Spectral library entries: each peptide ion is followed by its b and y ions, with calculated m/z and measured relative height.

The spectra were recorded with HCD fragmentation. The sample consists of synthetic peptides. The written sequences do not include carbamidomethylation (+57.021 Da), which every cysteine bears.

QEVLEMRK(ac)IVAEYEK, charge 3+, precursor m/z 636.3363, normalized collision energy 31
147.1128	25	y(1)+
258.1085	14	b(2)+
276.1554	23	y(2)+
357.1768	4	b(3)+
439.2187	19	y(3)+
568.2613	7	y(4)+
589.3324	9	y(9)++
639.2985	23	y(5)+
654.8527	77	y(10)++
670.3738	2	b(11)++
719.3740	79	y(11)++
738.3668	23	y(6)+
775.9160	100	y(12)++
816.4267	2	b(13)++
825.4502	58	y(13)++
851.4509	3	y(7)+
880.9480	3	b(14)++
886.4451	4	b(7)+
889.9715	12	y(14)++
1021.5565	2	y(8)+

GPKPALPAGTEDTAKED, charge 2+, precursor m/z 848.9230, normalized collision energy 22
155.0815	26	b(2)+
283.1765	87	b(3)+
380.2292	3	b(4)+
391.1823	16	y(3)+
451.2664	9	b(5)+
462.2195	7	y(4)+
563.2672	23	y(5)+
564.3504	100	b(6)+
678.2941	10	y(6)+
707.8384	11	y(14)++
717.8830	66	b(15)++
732.4403	8	b(8)+
771.8859	77	y(15)++
782.4043	92	b(16)++
807.3367	4	y(7)+
820.4123	4	y(16)++
965.4058	8	y(9)+
1133.4957	92	y(11)+
1235.6266	5	b(13)+
1246.5797	9	y(12)+
1306.6637	20	b(14)+
1414.6697	77	y(14)+

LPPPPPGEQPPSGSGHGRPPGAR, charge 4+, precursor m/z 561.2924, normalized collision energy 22
211.1441	7	b(2)+
308.1969	1	b(3)+
405.2496	4	b(4)+
443.8972	100	y(14)+++
502.3024	5	b(5)+
524.7734	2	y(11)++
568.2894	4	y(12)++
599.3552	1	b(6)+
613.3066	2	y(19)+++
616.8158	42	y(13)++
645.6575	4	y(20)+++
656.3766	4	b(7)+
665.3422	78	y(14)++
666.3378	15	b(21)+++
678.0084	36	y(21)+++
729.3715	4	y(15)++
785.4192	9	b(8)+
913.4778	32	b(9)+

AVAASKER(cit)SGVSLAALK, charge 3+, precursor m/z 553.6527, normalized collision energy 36
147.1128	28	y(1)+
171.1128	100	b(2)+
242.1499	20	b(3)+
260.1969	28	y(2)+
313.1870	2	b(4)+
331.2340	22	y(3)+
402.2711	20	y(4)+
451.2405	3	b(9)++
515.3552	9	y(5)+
602.3872	33	y(6)+
630.3695	5	y(12)++
657.3566	3	b(7)+
673.8856	7	y(13)++
709.4041	9	y(14)++
744.9227	23	y(15)++
758.4771	21	y(8)+
845.5091	61	y(9)+
958.4952	1	b(10)+
1002.5942	8	y(10)+
1131.6368	8	y(11)+

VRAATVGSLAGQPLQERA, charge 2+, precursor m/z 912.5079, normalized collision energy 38
246.1561	60	y(2)+
256.1768	45	b(2)+
327.2139	12	b(3)+
375.1987	15	y(3)+
398.2510	11	b(4)+
428.2560	12	b(9)++
463.7745	12	b(10)++
492.2853	9	b(11)++
499.2987	18	b(5)+
503.2572	14	y(4)+
556.3146	5	b(12)++
598.3671	14	b(6)+
604.8409	6	b(13)++
616.3413	8	y(5)+
655.3886	11	b(7)+
713.3940	58	y(6)+
725.4122	8	b(15)++
742.4206	26	b(8)+
841.4526	9	y(7)+
855.5047	32	b(9)+
862.9738	14	y(17)++
867.9841	28	b(17)++
898.4741	58	y(8)+
926.5418	31	b(10)+
969.5112	43	y(9)+
983.5632	34	b(11)+
1082.5953	22	y(10)+
1111.6218	100	b(12)+
1169.6273	22	y(11)+
1208.6746	5	b(13)+
1226.6488	98	y(12)+
1321.7587	17	b(14)+
1325.7172	34	y(13)+
1426.7649	34	y(14)+
1497.8020	29	y(15)+
1568.8391	38	y(16)+
1578.8599	8	b(16)+

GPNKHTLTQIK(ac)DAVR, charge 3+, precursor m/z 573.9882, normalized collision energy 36
155.0815	8	b(2)+
175.1190	39	y(1)+
267.6428	3	b(5)++
269.1244	2	b(3)+
274.1874	3	y(2)+
315.6821	10	y(5)++
318.1666	17	b(6)++
345.2245	47	y(3)+
374.7086	9	b(7)++
397.2194	4	b(4)+
425.2325	9	b(8)++
460.2514	63	y(4)+
489.2618	13	b(9)++
534.2783	3	b(5)+
630.3569	100	y(5)+
635.3260	15	b(6)+
743.4410	58	y(6)+
748.4100	12	b(7)+
849.4577	3	b(8)+
871.4996	24	y(7)+
972.5472	28	y(8)+
977.5163	9	b(9)+
1085.6313	4	y(9)+
1186.6790	4	y(10)+

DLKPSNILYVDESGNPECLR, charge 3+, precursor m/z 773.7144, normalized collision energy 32
175.1190	12	y(1)+
229.1183	3	b(2)+
288.2030	5	y(2)+
337.6682	28	y(5)++
357.2133	4	b(3)+
384.7162	7	b(7)++
394.6896	2	y(6)++
441.2582	9	b(8)++
448.2337	16	y(3)+
522.7899	4	b(9)++
577.2762	10	y(4)+
655.3409	24	b(6)+
674.3290	100	y(5)+
768.4250	50	b(7)+
788.3719	19	y(6)+
845.3934	51	y(7)+
881.5091	44	b(8)+
932.4254	47	y(8)+
933.4385	20	y(16)++
1061.4680	24	y(9)+
1143.6409	6	b(10)+
1176.4950	49	y(10)+
1258.6677	5	b(11)+
1275.5634	19	y(11)+
1387.7103	3	b(12)+
1438.6267	11	y(12)+
1645.8068	1	b(15)+

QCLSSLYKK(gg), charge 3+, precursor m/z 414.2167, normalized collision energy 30
261.1557	5	y(1)+
276.6606	5	y(3)++
289.0965	24	b(2)+
389.2507	54	y(2)+
402.1806	18	b(3)+
489.2126	5	b(4)+
552.3140	100	y(3)+
576.2446	12	b(5)+
665.3981	12	y(4)+
752.4301	12	y(5)+
839.4622	12	y(6)+

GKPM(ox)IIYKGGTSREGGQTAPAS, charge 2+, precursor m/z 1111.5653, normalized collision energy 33
186.1237	14	b(2)+
274.1397	42	y(3)+
283.1765	3	b(3)+
345.1768	9	y(4)+
430.2119	7	b(4)+
543.2960	16	b(5)+
656.3800	18	b(6)+
783.8790	3	y(16)++
796.4167	6	b(15)++
819.4433	10	b(7)+
888.9567	5	b(17)++
896.9630	4	y(18)++
939.4805	7	b(18)++
947.5383	7	b(8)+
973.4697	7	y(10)+
974.9991	28	b(19)++
1004.5598	4	b(9)+
1019.0071	79	y(20)++
1059.0441	8	b(21)++
1060.5018	10	y(11)+
1161.5494	5	y(12)+
1218.5709	20	y(13)+
1275.5924	100	y(14)+
1403.6874	45	y(15)+
1566.7507	60	y(16)+
1679.8347	30	y(17)+
1792.9188	7	y(18)+

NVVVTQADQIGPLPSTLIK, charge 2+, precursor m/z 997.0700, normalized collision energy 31
147.1128	8	y(1)+
214.1186	81	b(2)+
260.1969	8	y(2)+
313.1870	97	b(3)+
373.2809	6	y(3)+
412.2554	25	b(4)+
474.3286	8	y(4)+
513.3031	12	b(5)+
561.3607	3	y(5)+
641.3617	3	b(6)+
658.4134	90	y(6)+
712.3988	13	b(7)+
771.4974	3	y(7)+
827.4258	4	b(8)+
868.5502	29	y(8)+
925.5717	100	y(9)+
955.4843	6	b(9)+
1038.6558	21	y(10)+
1068.5684	7	b(10)+
1125.5898	1	b(11)+
1166.7144	10	y(11)+
1281.7413	20	y(12)+
1335.7267	3	b(13)+
1352.7784	23	y(13)+
1480.8369	7	y(14)+
1581.8846	23	y(15)+
1680.9530	9	y(16)+
1780.0215	2	y(17)+

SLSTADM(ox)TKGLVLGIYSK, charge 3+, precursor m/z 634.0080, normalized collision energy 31
147.1128	17	y(1)+
201.1234	44	b(2)+
234.1448	22	y(2)+
288.1554	7	b(3)+
397.2082	29	y(3)+
510.2922	9	y(4)+
567.3137	22	y(5)+
663.3785	9	y(12)++
680.3978	22	y(6)+
720.8920	10	y(13)++
756.4105	20	y(14)++
779.4662	9	y(7)+
806.9344	17	y(15)++
850.4504	100	y(16)++
949.5717	17	y(9)+
1008.4666	2	b(10)+
1077.6666	3	y(10)+
1178.7144	2	y(11)+

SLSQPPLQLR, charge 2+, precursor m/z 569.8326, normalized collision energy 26
201.1234	20	b(2)+
288.1554	4	b(3)+
288.2030	1	y(2)+
313.7029	2	y(5)++
362.2292	33	y(6)++
416.2140	6	b(4)+
469.7745	3	y(8)++
626.3984	9	y(5)+
723.4512	100	y(6)+
851.5098	4	y(7)+
938.5418	12	y(8)+